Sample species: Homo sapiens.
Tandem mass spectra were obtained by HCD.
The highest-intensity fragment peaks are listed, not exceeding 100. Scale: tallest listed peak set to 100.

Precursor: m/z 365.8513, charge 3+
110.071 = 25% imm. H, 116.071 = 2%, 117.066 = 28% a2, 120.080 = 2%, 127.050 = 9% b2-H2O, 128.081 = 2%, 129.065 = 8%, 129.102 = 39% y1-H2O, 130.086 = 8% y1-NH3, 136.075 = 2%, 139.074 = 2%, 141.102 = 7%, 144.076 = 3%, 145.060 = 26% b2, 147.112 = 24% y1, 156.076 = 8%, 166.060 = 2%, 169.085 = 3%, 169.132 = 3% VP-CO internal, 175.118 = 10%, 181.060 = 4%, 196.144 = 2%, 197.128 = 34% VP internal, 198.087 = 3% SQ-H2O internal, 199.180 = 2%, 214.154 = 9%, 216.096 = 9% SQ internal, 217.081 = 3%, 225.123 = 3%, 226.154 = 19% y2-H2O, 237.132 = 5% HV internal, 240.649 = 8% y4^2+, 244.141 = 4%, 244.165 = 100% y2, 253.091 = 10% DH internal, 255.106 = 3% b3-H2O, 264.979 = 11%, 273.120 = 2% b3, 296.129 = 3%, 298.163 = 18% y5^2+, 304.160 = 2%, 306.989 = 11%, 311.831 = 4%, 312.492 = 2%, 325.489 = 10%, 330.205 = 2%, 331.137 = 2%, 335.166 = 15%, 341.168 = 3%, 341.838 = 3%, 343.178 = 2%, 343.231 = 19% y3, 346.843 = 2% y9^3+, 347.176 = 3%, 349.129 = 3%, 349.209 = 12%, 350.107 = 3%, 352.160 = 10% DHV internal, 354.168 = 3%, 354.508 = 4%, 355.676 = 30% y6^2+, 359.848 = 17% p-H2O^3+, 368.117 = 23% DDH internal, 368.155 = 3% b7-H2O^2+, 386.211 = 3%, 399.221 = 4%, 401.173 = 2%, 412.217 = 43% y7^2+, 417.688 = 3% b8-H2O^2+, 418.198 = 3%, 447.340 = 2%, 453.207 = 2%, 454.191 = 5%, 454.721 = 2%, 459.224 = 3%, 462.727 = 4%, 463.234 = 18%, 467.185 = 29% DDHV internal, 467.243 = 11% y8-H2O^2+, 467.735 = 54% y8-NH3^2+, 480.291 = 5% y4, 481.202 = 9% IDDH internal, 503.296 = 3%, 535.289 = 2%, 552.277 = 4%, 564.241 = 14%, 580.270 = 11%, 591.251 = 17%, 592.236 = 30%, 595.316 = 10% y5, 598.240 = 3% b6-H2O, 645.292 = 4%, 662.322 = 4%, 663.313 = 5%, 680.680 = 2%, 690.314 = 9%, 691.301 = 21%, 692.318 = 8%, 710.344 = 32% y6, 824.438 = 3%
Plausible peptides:
  GSQIDDHVPK, probability 99%
Error: -3.2 ppm
Share of listed intensity explained: 65%
Bond coverage: 9 of 9
Source protein: Dihydropyrimidinase-related protein 5 (DPYSL5, Q9BPU6)
Species: Homo sapiens